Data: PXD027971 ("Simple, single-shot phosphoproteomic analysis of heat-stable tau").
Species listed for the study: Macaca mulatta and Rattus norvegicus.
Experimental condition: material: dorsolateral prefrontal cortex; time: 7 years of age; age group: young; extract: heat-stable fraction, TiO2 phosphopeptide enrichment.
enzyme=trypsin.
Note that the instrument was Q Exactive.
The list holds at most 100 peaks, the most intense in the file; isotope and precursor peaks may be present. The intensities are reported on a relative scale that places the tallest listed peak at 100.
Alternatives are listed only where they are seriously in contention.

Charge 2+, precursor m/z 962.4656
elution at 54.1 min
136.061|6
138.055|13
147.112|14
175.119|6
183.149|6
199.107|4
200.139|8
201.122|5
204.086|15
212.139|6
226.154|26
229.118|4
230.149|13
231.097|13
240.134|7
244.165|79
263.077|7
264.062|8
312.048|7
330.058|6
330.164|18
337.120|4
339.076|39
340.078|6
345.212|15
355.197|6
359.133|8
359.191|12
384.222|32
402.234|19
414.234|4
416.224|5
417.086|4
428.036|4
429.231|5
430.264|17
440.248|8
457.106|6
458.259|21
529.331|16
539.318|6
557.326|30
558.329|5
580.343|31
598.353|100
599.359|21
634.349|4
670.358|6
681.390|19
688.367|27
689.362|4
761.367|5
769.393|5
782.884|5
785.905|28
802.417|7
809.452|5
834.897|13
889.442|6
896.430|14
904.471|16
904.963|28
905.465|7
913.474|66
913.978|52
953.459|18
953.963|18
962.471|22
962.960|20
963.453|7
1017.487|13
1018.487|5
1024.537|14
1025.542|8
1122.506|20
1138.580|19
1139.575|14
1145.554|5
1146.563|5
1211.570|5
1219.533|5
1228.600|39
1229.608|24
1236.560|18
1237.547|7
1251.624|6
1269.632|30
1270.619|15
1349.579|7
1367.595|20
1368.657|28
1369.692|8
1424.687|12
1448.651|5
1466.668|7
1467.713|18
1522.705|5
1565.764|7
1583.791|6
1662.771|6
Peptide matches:
* KTEVVMNSQQT(+79.97)PVGTPK (confidence 99%)
Modifications: phosphorylation on T11
Chemical formula: C78H135N22O30PS
Theoretical neutral mass: 1922.9173 Da
Error: -0.3 ppm
Intensity explained: 67%
Residues the ladder does not order: K1-T2, P12-V13
Peak labels: 147.112: y1, 199.107: internal-TP, 201.122: internal-EV-CO, 212.139: b2-H2O, 226.154: y2-H2O, 229.118: internal-EV, 230.149: b2, 231.097: internal-TE, 244.165: y2, 330.164: internal-TEV, 345.212: y3, 355.197: internal-PVGT, 359.191: b3, 384.222: y4-H2O, 402.234: y4, 429.231: internal-TEVV, 430.264: a4, 440.248: b4-H2O, 458.259: b4, 529.331: a5, 539.318: b5-H2O, 557.326: b5, 558.329: b5 isotope, 580.343: y6-H2O, 598.353: y6, 599.359: y6 isotope, 670.358: b6-H2O, 681.390: y7-H3PO4, 688.367: b6, 802.417: b7, 809.452: y8-H3PO4, 889.442: b8, 913.474: precursor-H3PO4++, 913.978: precursor-H3PO4++ isotope, 953.459: precursor-H2O++, 953.963: precursor-H2O++ isotope, 1024.537: y10-H3PO4, 1025.542: y10-H3PO4 isotope, 1122.506: y10, 1138.580: y11-H3PO4, 1139.575: y11-H3PO4 isotope, 1145.554: b10, 1146.563: b10 isotope, 1219.533: y11-NH3, 1228.600: b11-H3PO4, 1229.608: b11-H3PO4 isotope, 1236.560: y11, 1269.632: y12-H3PO4, 1349.579: y12-H2O, 1367.595: y12, 1448.651: y13-H2O, 1466.668: y13, 1522.705: b13